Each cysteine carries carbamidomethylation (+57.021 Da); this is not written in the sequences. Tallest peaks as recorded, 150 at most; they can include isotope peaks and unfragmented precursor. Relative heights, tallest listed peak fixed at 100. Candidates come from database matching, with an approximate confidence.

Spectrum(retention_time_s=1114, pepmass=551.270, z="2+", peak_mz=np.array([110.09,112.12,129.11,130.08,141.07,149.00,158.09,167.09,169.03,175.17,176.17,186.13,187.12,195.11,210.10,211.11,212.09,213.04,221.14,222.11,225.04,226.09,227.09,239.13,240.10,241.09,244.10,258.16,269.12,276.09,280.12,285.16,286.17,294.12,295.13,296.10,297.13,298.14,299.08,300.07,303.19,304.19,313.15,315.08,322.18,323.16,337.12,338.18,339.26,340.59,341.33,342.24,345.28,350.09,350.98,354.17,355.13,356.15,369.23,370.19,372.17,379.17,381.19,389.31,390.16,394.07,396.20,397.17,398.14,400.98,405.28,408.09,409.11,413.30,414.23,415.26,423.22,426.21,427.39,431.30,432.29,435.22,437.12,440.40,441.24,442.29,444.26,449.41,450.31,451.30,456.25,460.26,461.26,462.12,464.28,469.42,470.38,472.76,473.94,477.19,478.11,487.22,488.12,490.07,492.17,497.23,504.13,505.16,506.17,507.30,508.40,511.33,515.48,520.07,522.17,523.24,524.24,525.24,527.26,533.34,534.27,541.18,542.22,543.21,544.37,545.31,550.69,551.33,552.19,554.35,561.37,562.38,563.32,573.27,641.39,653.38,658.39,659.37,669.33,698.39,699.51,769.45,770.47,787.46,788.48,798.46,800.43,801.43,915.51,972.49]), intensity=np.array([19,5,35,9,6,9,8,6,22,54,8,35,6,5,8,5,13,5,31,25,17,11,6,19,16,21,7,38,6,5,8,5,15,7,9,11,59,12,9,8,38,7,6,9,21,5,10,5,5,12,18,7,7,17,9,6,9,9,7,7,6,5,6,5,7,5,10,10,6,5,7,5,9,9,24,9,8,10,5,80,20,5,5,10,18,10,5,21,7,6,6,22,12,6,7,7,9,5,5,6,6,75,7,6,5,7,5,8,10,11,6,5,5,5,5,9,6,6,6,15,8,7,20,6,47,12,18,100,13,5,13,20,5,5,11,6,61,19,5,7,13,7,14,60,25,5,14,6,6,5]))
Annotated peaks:
ion	m/z
y1	175.17
y2	303.19
y3	431.30
y4	544.37
y5	658.39
y6	787.46
y7	915.51
y8	972.49
y8^2	487.22
b2	187.12
b3	315.08
b4	444.26
y1-17	158.09
y2-17	286.17
y3-18	413.30
y3-17	414.23
y5-17	641.39
y6-18	769.45
b2-18	169.03
b3-18	297.13
b4-18	426.21
b6-18	653.38
prec-18^2	542.22
y3-17+i	415.26
y3+i	432.29
y4+i	545.31
y5+i	659.37
y6+i	788.48
Leading candidate: EGQENIQQR (99%)
Chemical formula: C43H72N16O18; Calculated monoisotopic mass: 1100.5210 Da; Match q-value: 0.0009; From protein: Uncharacterized protein (Tb08.29H22.400, Q57W10); Position in protein: 197-205; Measured neutral mass: 1100.525 Da

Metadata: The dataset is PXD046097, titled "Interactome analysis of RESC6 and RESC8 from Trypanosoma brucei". The sample was sourced from Trypanosoma brucei. The sample: strain: procyclic form 29-13; material: mitochondrial extract; extract: streptavidin pulldown of biotinylated proteins; genotype: RESC8-TurboID, RESC14 RNAi. The digesting enzyme was trypsin. Acquired on Orbitrap Fusion Lumos with HCD. Fragment tolerance: 0.5 m/z.